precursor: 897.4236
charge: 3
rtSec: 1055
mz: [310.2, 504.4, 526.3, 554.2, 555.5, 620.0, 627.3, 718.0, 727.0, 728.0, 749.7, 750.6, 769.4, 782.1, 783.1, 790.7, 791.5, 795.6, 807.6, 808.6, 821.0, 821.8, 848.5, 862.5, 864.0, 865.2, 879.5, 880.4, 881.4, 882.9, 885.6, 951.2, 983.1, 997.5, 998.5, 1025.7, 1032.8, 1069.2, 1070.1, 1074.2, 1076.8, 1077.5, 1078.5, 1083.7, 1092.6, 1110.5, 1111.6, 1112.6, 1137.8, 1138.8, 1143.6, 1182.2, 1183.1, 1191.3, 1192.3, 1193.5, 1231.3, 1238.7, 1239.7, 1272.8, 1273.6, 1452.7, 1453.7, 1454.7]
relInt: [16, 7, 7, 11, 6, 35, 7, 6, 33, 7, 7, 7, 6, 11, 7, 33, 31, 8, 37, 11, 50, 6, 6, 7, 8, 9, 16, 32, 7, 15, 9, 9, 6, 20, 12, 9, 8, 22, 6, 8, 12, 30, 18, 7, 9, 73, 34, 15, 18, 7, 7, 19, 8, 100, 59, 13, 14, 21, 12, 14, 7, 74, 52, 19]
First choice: TEGEHSKEVIKPYDWTYTTDYK
Assignment confidence: 99%
PTMs: none | Elemental formula: C122H176N28O41 | Share of listed intensity explained: 71% | Organism: Homo sapiens | Observed mass: 2689.249 Da | Residues whose order the peaks leave open: G3-E4, E8-V9, P12-D14, W15-T16, T19-D20
Annotated peaks:
m/z 310.2: y2
m/z 526.3: y4
m/z 554.2: b5
m/z 620.0: b11²⁺
m/z 627.3: y5
m/z 718.0: y11-H2O²⁺
m/z 727.0: y11²⁺
m/z 769.4: b7
m/z 782.1: y12-H2O²⁺
m/z 790.7: y12²⁺
m/z 807.6: b14²⁺
m/z 821.0: y20³⁺
m/z 864.0: y21³⁺
m/z 880.4: b8-H2O
m/z 951.2: b16²⁺
m/z 997.5: b9
m/z 998.5: b9+i
m/z 1025.7: y16²⁺
m/z 1032.8: b17²⁺
m/z 1069.2: y17²⁺
m/z 1074.2: b18-H2O²⁺
m/z 1077.5: y8
m/z 1078.5: y8+i
m/z 1092.6: b10-H2O
m/z 1110.5: b10
m/z 1111.6: b10+i
m/z 1137.8: y18²⁺
m/z 1182.2: b20-H2O²⁺
m/z 1191.3: b20²⁺
m/z 1238.7: b11
m/z 1239.7: b11+i
m/z 1272.8: b21²⁺
m/z 1452.7: y11
m/z 1453.7: y11+i

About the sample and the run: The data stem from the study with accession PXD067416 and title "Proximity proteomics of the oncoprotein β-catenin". organism=Homo sapiens. Experimental condition: strain: HEK293T; material: cells, streptavidin pull-down of biotinylated proteins; treatment: biotin; dose: 50 µM biotin; time: 18 h biotin labelling; medium: DMEM with 10% fetal bovine serum. Digestion protease: trypsin. Instrument: LTQ Orbitrap Velos; fragmentation: CID. Low-resolution MS/MS; allow 0.5 m/z on fragment masses.